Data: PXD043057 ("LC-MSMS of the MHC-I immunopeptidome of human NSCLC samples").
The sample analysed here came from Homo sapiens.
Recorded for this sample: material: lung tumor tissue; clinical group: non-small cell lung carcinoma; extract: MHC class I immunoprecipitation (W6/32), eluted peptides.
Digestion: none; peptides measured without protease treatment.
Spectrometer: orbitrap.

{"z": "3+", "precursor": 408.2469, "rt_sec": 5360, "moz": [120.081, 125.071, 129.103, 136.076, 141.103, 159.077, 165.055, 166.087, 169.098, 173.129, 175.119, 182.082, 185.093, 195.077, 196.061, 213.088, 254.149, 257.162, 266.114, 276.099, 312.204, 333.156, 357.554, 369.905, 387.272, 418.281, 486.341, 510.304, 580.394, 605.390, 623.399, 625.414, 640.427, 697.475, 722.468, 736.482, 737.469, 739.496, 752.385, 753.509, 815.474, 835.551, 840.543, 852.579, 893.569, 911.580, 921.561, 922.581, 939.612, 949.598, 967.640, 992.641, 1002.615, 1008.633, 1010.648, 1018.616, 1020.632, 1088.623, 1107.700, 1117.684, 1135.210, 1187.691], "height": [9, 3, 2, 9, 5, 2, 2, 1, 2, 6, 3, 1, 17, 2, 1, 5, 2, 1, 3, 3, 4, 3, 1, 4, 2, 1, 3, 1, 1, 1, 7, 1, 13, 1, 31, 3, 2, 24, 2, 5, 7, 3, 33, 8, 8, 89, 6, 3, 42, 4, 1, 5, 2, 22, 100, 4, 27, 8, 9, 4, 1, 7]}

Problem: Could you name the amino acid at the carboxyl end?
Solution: Valine, V.

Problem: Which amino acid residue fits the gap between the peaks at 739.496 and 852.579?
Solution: Difference 113.083, in line with leucine or isoleucine (L/I) (residue mass 113.084).

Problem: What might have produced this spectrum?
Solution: DPASLPRVLRV - very strong

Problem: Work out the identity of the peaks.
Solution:
  387.272 y3
  486.341 y4
  739.496 y6
  852.579 y7
  939.612 y8
  1010.648 y9
  1107.700 y10
  369.905 y10+++
  213.088 b2
  257.162 y2-NH3
  625.414 y5-NH3
  722.468 y6-NH3
  835.551 y7-NH3
  418.281 y7-NH3++
  922.581 y8-NH3
  992.641 y9-H2O
  195.077 b2-H2O
  266.114 b3-H2O
  1088.623 b10-NH3
  185.093 a2
  141.103 int. PA-CO
  159.077 int. AS
  169.098 int. PA